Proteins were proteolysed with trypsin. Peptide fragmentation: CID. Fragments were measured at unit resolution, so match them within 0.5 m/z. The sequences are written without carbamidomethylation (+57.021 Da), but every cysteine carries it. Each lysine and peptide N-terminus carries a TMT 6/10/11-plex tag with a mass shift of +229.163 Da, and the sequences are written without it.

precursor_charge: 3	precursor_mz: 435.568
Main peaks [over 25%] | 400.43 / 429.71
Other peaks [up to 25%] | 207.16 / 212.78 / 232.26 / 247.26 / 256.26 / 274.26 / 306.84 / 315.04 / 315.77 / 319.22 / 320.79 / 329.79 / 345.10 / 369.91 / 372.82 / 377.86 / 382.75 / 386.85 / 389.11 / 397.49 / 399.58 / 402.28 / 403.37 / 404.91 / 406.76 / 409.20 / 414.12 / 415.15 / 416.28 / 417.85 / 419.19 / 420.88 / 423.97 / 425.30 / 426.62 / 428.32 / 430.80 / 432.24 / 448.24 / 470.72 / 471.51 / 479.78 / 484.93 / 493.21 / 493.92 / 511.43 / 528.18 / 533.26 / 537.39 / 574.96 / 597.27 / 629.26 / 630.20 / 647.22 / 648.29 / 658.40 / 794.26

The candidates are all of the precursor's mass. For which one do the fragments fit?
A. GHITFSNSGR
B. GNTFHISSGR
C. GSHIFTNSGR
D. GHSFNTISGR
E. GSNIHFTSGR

Candidate D: GHSFNTISGR.

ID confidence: 0.99
Identified fragments:
mz,ion
429.71,p-H2O 3+
647.22,y6
386.85,b5 2+
428.32,b6-H2O 2+
329.79,b4 2+
319.22,y3
533.26,y5
432.24,y4
415.15,y4-NH3
256.26,b3 2+
511.43,b3
648.29,y6 iso1
658.40,b4
493.21,b3-H2O
493.92,b7 2+
537.39,b8 2+
416.28,y4-NH3 iso1